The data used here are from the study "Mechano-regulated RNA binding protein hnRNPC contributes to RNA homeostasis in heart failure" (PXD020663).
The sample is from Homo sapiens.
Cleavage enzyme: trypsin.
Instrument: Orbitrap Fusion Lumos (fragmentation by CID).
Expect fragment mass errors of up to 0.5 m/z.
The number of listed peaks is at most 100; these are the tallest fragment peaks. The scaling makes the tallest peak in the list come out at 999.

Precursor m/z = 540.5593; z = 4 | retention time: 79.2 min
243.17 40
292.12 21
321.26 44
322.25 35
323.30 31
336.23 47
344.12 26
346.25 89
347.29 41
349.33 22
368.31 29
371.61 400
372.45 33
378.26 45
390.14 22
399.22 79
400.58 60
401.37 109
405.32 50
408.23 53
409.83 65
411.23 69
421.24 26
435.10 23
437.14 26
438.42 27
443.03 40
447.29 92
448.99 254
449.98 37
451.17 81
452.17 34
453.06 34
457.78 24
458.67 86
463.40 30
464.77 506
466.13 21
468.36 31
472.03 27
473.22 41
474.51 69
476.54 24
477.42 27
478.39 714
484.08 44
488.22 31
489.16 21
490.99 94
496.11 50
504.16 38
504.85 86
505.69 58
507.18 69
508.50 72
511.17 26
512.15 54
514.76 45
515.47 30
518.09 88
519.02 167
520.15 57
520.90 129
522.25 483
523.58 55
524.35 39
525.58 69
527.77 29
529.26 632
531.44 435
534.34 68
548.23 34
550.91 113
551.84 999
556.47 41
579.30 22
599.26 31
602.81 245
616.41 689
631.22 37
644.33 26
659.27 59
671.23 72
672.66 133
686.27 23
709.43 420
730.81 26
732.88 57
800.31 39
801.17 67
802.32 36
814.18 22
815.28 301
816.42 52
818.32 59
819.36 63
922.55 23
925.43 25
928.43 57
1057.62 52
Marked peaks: 371.61 -> y4^2, 448.99 -> y9^3, 451.17 -> y1, 464.77 -> b5^2, 478.39 -> y6^2, 529.26 -> b6^2, 551.84 -> y7^2, 599.26 -> b2, 602.81 -> b7^2, 616.41 -> y8^2, 672.66 -> y9^2, 709.43 -> b9^2, 815.28 -> b4, 816.42 -> b4 M+1, 928.43 -> b5, 1057.62 -> b6
Matches:
1) (+304.21)-FFSELEFGRPPPK(+304.21), 0.99
Mods: a TMTpro tag on the N-terminus and a TMTpro tag on K13; Calculated monoisotopic mass: 2158.2072 Da; Mass error: +0.4 ppm; Bonds covered: 7 of 12; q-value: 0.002; From protein: Isoform 2 of Sorbin and SH3 domain-containing protein 2 (SORBS2, O94875-2); Location: 293-305; Species: Homo sapiens; Observed mass: 2158.208 Da; Residues the ladder does not order: F1-F2, S3-E4, G8-R9